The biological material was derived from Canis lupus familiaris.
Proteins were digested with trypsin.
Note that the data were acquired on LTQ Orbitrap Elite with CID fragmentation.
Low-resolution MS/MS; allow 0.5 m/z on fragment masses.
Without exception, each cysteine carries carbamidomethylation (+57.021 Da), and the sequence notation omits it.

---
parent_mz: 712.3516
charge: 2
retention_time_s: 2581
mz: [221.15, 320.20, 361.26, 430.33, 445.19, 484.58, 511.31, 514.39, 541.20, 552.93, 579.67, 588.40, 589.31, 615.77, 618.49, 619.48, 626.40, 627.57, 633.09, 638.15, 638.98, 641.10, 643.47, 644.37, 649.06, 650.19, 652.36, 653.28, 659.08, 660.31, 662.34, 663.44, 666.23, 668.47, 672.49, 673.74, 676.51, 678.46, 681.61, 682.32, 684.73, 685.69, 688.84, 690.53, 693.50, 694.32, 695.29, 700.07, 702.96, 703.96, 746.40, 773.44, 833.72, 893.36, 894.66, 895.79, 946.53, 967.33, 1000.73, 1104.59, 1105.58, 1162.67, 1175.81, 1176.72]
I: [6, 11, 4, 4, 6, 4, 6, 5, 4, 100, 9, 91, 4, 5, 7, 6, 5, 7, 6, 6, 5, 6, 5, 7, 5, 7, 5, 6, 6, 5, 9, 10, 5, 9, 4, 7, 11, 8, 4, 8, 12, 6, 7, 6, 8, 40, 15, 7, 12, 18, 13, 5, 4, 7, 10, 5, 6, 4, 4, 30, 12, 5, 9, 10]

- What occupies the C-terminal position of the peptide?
  That is arginine (R).

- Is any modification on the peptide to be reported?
  None.

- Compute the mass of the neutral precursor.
  Neutral mass: 1422.689 Da; formula: (m/z − 1.00728) × 2.

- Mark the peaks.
  * 221.15 = a2
* 320.20 = b3
* 361.26 = y3
* 514.39 = b5-NH3
* 552.93 = y9++
* 588.40 = y10++
* 618.49 = y5
* 678.46 = b6
* 746.40 = y6
* 1104.59 = y9
* 1105.58 = y9 M+1
* 1162.67 = b10
* 1175.81 = y10

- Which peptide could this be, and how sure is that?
  TFAPNFQQEVSR [very strong]